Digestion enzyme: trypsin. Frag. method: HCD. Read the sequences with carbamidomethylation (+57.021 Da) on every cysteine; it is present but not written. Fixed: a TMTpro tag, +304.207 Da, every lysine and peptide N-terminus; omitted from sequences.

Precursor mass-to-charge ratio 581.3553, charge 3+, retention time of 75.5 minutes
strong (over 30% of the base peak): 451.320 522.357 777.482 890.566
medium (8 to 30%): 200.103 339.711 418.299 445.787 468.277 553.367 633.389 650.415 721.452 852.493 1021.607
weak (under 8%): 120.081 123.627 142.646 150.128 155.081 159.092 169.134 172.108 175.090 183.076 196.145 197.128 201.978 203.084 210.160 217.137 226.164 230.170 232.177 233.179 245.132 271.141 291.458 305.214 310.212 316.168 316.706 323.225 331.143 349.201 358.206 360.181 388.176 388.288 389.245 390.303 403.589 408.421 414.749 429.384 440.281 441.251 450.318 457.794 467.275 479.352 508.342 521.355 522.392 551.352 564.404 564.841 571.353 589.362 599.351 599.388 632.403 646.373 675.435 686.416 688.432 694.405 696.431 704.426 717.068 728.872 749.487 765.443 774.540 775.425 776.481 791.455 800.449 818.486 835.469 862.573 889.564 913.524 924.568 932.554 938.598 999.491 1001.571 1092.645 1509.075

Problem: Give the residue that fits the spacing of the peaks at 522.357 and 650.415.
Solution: The step is 128.058; glutamine (Q) has residue mass 128.059 and matches it.

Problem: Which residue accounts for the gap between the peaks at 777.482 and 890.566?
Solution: They sit 113.084 apart, and that matches leucine or isoleucine (L/I) (residue mass 113.084).

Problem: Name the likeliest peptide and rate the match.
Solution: YIPVLMAQAK - 99%

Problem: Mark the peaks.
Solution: int. PV-CO = 169.134, int. AQ-CO = 172.108, int. MA-CO = 175.090, int. PV = 197.128, int. AQ = 200.103, int. MA = 203.084, int. LM-CO = 217.137, y1(2+) = 226.164, int. LM = 245.132, int. AQA = 271.141, tag ion = 305.214, int. IPV = 310.212, int. LMA = 316.168, int. MAQ = 331.143, a1 = 440.281, int. PVLM = 441.251, y1 = 451.320, b1 = 468.277, y2 = 522.357, a2 = 553.367, y3-H2O = 632.403, y3-NH3 = 633.389, y3 = 650.415, y4-NH3 = 704.426, y4 = 721.452, a4 = 749.487, b4 = 777.482, y5-NH3 = 835.469, y5 = 852.493, a5 = 862.573, b5 = 890.566, b6 = 1021.607, b7 = 1092.645

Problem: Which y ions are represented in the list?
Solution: y1, y2, y3, y4 and y5.

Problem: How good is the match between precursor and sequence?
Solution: The theoretical m/z is 581.3559, which gives an error of -1.0 ppm.

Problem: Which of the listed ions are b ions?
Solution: b1, b4, b5, b6 and b7.